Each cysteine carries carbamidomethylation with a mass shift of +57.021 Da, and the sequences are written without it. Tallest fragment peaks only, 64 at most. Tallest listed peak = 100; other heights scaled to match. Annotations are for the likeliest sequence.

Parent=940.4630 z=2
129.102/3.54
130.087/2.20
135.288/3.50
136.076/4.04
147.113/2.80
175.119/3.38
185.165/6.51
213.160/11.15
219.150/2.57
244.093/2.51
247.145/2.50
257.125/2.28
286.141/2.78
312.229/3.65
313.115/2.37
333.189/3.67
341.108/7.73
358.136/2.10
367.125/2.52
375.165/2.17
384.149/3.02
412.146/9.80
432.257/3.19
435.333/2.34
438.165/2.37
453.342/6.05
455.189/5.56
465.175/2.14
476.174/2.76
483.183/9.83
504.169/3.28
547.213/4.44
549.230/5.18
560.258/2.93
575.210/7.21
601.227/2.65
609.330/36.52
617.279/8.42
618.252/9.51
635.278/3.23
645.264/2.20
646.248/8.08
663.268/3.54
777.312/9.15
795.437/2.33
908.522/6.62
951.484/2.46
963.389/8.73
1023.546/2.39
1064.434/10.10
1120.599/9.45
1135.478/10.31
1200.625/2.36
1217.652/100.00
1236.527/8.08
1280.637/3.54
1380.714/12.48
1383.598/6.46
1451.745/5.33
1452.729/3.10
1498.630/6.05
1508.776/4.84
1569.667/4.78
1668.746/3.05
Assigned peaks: 175.119 y1; 333.189 y3; 432.257 y4; 795.437 y7; 908.522 y8; 1023.546 y9; 1120.599 y10; 1217.652 y11; 609.330 y11^2; 1380.714 y12; 1451.745 y13; 1508.776 y14; 257.125 b3; 663.268 b7; 1200.625 y11-NH3; 412.146 b5-NH3; 483.183 b6-NH3; 645.264 b7-H2O; 646.248 b7-NH3; 635.278 a7; 185.165 int. IV-CO; 213.160 int. IV; 244.093 int. N(deam)GA; 358.136 int. ANN(deam)G; 136.076 imm Y
ID: AANN(deam)GAYPPDLSYIVSAR, 0.95
Mods: deamidation on N4
Formula: C83H126N22O28
Precursor mass error: +0.1 ppm
Explained intensity: 59%
Bonds covered: 12 of 17
Taxon: Psylliodes chrysocephalus

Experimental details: The sample was sourced from Psylliodes chrysocephalus. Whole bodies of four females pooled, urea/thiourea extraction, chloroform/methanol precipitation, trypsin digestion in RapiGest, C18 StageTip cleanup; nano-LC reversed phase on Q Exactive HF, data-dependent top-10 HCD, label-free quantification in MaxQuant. Recorded for this sample: material: whole body, adult females (pool of 4). Protein cleavage by trypsin. Frag. method: HCD.